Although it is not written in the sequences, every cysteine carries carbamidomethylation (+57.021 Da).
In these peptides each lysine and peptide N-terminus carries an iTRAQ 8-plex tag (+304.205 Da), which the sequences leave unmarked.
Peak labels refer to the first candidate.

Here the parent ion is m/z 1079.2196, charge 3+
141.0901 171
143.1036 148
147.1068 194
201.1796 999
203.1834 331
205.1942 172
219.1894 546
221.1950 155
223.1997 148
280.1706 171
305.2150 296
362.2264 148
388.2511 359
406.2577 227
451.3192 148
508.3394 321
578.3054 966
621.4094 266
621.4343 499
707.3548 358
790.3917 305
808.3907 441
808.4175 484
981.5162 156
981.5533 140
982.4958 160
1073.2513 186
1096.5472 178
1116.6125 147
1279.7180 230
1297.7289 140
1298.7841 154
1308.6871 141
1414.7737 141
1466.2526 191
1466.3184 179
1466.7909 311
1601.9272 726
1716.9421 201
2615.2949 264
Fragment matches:
y1 +K: 451.3192
y2 +G: 508.3394
y3 +L: 621.4343
y13: 1601.9272
y14 +D: 1716.9421
y19++: 1116.6125
b1 +T: 406.2577
b3 +GD: 578.3054
b4 +E: 707.3548
b5 +T: 808.3907
b23: 2615.2949
y11-NH3: 1414.7737
b5-H2O: 790.3917
p-H2O+++: 1073.2513
whole tag: 305.2150
Putative IDs:
  TGDETPVTISVDDGIRPNASVADLGK (fairly confident, 90%)
Calculated mass: 3234.7193 Da
Precursor error: -25.4 ppm
Share of listed intensity explained: 45%
Bond coverage: 10 of 25
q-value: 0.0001
Stretches of unproven order: G2-D3, P6-V7, T8-D12, G14-D23

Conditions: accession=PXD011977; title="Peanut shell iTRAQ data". The sample is from Arachis hypogaea. Enzyme used for proteolysis: trypsin. Data acquired on TripleTOF 5600.